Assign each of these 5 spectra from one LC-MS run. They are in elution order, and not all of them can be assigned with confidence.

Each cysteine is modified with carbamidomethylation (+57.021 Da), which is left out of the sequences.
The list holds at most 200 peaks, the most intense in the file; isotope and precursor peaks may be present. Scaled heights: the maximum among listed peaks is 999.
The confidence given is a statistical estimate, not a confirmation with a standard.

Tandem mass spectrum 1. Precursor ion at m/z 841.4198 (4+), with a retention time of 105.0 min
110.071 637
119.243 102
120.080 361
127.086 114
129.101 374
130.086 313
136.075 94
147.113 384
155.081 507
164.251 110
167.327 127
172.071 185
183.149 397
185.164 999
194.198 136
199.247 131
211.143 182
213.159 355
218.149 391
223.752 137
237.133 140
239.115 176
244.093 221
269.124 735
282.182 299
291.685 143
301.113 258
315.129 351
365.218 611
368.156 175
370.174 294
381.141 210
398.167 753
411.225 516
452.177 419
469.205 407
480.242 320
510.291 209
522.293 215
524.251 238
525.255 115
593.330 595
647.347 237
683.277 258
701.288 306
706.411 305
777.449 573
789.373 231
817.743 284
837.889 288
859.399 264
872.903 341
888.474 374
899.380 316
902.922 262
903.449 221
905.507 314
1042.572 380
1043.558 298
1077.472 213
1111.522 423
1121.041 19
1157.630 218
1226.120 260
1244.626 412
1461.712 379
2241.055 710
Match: VIPGNEAMTPIAEVHTEISESDHQAILDFAK
ID confidence: 0.90
Could also be: none close
Cleavages seen: 11 of 30; Organism: Staphylococcus aureus
Identified fragments:
110.071	imm. H
120.080	imm. F
129.101	y1-H2O
130.086	y1-NH3
147.113	y1
185.164	a2
213.159	b2
218.149	y2
269.124	int. PGN
282.182	int. PIA
301.113	int. GNE
315.129	int. NEA
365.218	y3
368.156	int. HTE
398.167	int. PGNE
411.225	int. PIAE
469.205	int. PGNEA
480.242	y4
510.291	int. PIAEV
593.330	y5
647.347	int. PIAEVH
706.411	y6
777.449	y7
888.474	y8-NH3
905.507	y8
1042.572	y9
1244.626	y11

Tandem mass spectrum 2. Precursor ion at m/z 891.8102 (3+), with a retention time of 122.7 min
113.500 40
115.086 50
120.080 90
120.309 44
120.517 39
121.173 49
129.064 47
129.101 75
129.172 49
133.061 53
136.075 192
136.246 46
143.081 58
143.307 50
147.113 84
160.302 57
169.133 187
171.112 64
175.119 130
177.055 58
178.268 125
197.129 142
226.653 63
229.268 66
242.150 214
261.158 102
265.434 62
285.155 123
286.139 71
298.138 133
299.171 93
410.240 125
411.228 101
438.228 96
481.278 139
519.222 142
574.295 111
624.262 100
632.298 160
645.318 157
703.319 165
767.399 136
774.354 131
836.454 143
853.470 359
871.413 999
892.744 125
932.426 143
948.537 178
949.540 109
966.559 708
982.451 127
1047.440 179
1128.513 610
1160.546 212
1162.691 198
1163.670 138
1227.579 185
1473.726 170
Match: LGLGNIDK[+42.0106]LPVVNAVEQPEAYYTK
ID confidence: 0.85
Could also be: none close
Cleavages seen: 12 of 23; Organism: Staphylococcus aureus
Identified fragments:
129.101	y1-H2O
136.075	imm. Y
147.113	y1
169.133	int. PV-CO
171.112	b2
197.129	int. PV
285.155	int. LGN
286.139	int. DK[+42.0106]
298.138	int. PEA
410.240	int. PVVN
411.228	y3
438.228	b5-NH3
481.278	int. PVVNA
574.295	y4
624.262	int. PEAYY
645.318	y5
774.354	y6
836.454	b8-NH3
853.470	b8
871.413	y7
948.537	b9-H2O
949.540	b9-H2O iso1
966.559	b9
982.451	y8-NH3
1128.513	y9
1162.691	b11
1227.579	y10

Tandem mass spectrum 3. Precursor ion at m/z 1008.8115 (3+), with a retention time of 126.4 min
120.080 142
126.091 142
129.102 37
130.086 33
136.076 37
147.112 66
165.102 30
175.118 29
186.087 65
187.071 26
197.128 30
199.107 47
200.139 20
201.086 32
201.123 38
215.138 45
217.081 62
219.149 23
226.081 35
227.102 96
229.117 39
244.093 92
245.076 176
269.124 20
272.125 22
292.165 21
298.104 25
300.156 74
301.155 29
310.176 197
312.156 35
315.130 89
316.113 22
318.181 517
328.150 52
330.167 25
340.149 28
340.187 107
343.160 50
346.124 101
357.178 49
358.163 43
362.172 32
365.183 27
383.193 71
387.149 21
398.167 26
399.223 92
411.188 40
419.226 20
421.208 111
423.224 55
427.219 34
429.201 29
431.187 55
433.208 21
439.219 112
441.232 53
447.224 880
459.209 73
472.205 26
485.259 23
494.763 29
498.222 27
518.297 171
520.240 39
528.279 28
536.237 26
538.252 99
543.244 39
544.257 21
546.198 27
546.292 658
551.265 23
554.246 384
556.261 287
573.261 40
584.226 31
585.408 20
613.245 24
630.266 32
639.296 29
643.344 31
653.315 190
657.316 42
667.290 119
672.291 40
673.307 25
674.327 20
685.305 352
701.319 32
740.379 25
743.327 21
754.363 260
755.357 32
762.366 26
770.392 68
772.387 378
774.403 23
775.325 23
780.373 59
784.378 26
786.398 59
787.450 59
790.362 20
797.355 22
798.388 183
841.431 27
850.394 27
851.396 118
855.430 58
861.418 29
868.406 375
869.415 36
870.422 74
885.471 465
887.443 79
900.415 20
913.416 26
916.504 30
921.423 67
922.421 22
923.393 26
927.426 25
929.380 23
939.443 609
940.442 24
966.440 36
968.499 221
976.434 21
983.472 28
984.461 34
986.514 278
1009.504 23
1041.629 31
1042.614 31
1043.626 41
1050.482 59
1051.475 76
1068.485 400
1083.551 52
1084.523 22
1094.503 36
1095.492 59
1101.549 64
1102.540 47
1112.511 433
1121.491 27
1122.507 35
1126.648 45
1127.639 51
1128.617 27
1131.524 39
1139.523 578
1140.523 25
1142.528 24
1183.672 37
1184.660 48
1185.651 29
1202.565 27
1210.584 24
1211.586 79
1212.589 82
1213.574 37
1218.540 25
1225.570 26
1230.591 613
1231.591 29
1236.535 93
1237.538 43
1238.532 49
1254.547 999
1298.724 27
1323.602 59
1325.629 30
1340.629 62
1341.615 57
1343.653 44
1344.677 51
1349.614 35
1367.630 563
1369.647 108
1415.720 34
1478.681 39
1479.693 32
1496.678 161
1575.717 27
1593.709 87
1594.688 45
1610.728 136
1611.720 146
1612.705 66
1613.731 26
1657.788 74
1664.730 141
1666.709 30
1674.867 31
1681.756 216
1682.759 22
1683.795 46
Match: FK[+42.0106]EVPELTDEIANELDAEANTVDEYK
ID confidence: 0.65
Could also be: [+42.0106]-FKEVPELTDEIANELDAEANTVDEYK, 0.25
Organism: Staphylococcus aureus
Identified fragments (best match):
120.080	imm. F
126.091	imm. K(ac)-NH3
129.102	y1-H2O
130.086	y1-NH3
136.076	imm. Y
147.112	y1
186.087	int. AN
187.071	int. DA
197.128	int. VP
199.107	int. PE-CO
201.086	int. AE
201.123	int. TV
215.138	int. LT
217.081	int. TD
226.081	int. NE-H2O
227.102	int. PE
229.117	int. EV
244.093	int. NE
245.076	int. DE
272.125	int. AEA
292.165	y2-H2O
298.104	int. DAE-H2O
300.156	int. K[+42.0106]E
301.155	b2-NH3
310.176	y2
312.156	int. LTD-H2O
315.130	int. ANE
316.113	int. DAE
318.181	b2
330.167	int. LTD
340.149	int. DEI-H2O
340.187	int. PEL
346.124	int. TDE
357.178	int. NEL
358.163	int. DEI
387.149	int. DAEA
399.223	int. K[+42.0106]EV
419.226	a3
421.208	y3-H2O
429.201	int. DEIA
439.219	y3
441.232	int. PELT
447.224	b3
459.209	int. ELTD
472.205	int. NELD
518.297	a4
528.279	b4-H2O
536.237	y4-H2O
546.292	b4
554.246	y4
556.261	int. PELTD
643.344	b5
653.315	y5
685.305	int. PELTDE
754.363	y6
755.357	b6-NH3
772.387	b6
797.355	y14-NH3(2+)
850.394	y7-H2O
868.406	y7
869.415	y7 iso1
885.471	b7
921.423	y8-H2O
922.421	y8-H2O iso1
939.443	y8
940.442	y8 iso1
986.514	b8
1050.482	y9-H2O
1068.485	y9
1084.523	b9-NH3
1101.549	b9
1139.523	y10
1140.523	y10 iso1
1212.589	b10-H2O
1230.591	b10
1231.591	b10 iso1
1236.535	y11-H2O
1237.538	y11-H2O iso1
1238.532	y11-H2O iso2
1254.547	y11
1349.614	y12-H2O
1367.630	y12
1496.678	y13
1610.728	y14
1611.720	y14 iso1
1657.788	b14
1664.730	y15-NH3
1681.756	y15
1682.759	y15 iso1

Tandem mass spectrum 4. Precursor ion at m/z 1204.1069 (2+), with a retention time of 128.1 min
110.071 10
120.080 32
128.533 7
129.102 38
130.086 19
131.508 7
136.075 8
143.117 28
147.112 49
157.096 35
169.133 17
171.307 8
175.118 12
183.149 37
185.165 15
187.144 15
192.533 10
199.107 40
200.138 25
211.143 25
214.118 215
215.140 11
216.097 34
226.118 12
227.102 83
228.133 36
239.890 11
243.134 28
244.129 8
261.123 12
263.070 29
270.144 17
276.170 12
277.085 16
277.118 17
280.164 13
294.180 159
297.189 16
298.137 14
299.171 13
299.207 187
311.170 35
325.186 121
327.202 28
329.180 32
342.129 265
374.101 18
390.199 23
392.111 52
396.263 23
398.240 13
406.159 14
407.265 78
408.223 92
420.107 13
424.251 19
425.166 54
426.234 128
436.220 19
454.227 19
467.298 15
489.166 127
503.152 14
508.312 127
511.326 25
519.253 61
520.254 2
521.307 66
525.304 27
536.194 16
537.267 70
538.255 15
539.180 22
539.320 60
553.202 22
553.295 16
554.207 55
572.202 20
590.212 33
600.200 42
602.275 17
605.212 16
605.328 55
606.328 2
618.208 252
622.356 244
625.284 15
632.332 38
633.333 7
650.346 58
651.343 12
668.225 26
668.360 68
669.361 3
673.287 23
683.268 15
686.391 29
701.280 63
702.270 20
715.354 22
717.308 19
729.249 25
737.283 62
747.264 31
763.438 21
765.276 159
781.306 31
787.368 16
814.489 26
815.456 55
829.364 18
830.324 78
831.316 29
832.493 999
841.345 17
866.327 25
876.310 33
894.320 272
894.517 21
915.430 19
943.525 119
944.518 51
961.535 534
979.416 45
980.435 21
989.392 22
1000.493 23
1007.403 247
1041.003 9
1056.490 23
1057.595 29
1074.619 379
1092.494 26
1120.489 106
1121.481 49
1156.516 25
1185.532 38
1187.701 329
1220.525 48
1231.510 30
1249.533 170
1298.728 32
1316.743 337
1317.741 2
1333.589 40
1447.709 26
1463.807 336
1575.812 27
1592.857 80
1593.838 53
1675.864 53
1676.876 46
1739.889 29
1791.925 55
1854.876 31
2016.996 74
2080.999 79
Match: VGGLPEDM[+15.9949]EFELIEPINTLFK
ID confidence: 0.99
Could also be: none close
Cleavages seen: 18 of 20; Organism: Staphylococcus aureus
Identified fragments:
120.080	imm. F
129.102	a2
130.086	y1-NH3
147.112	y1
157.096	b2
183.149	int. LP-CO
187.144	int. TL-CO
199.107	int. PE-CO
200.138	int. IN-CO
211.143	int. LP
214.118	b3
215.140	int. TL
216.097	int. NT
227.102	int. PE
228.133	int. IN
243.134	int. EL
263.070	int. DM[+15.9949]
276.170	y2-H2O
277.085	int. M[+15.9949]E
277.118	int. EF
294.180	y2
299.207	a4
311.170	int. INT-H2O
325.186	int. PIN
327.202	b4
329.180	int. INT
342.129	int. PED
374.101	int. EDM[+15.9949]-H2O
390.199	int. FEL
392.111	int. EDM[+15.9949]
396.263	a5
406.159	int. EFE
407.265	y3
424.251	b5
426.234	int. PINT
454.227	int. EPIN
489.166	int. PEDM[+15.9949]
508.312	y4
525.304	a6
539.180	int. DM[+15.9949]EF
539.320	int. PINTL
553.295	b6
605.328	y5-NH3
606.328	y5-NH3 iso1
618.208	int. PEDM[+15.9949]E
622.356	y5
686.391	int. PINTLF
765.276	int. PEDM[+15.9949]EF
814.489	y7-H2O
815.456	y7-NH3
832.493	y7
943.525	y8-H2O
961.535	y8
1041.003	y17(2+)
1057.595	y9-NH3
1074.619	y9
1156.516	b11-CH4SO
1187.701	y10
1220.525	b11
1298.728	y11-H2O
1316.743	y11
1317.741	y11 iso1
1333.589	b12
1463.807	y12
1575.812	y13-NH3
1592.857	y13
1739.889	y14
2080.999	y17

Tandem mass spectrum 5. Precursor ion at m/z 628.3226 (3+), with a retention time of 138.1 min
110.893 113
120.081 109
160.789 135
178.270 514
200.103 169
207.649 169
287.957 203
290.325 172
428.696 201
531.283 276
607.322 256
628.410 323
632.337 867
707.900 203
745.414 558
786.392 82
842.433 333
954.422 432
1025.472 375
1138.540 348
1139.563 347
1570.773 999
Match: GAALDELFDAILTLENR plus a sodium ion in place of a proton (+21.982 Da), site not determined
ID confidence: 0.90
Could also be: none close
Identified fragments:
120.081	imm. F
200.103	b3
531.283	y4
632.337	y5
745.414	y6
842.433	y14(2+)
954.422	b9
1138.540	b11
1570.773	y13

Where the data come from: Source species: Staphylococcus aureus. 100 µg protein reduced (DTT), alkylated (iodoacetamide), trypsin digested, C18 cleaned; 500 ng on 50 cm PepMap C18 nanoLC, 155 min gradient; Orbitrap Fusion Lumos DDA, HCD, MS1 120k, MS2 30k. Digestion enzyme: trypsin. The measurements were made on Orbitrap Fusion Lumos.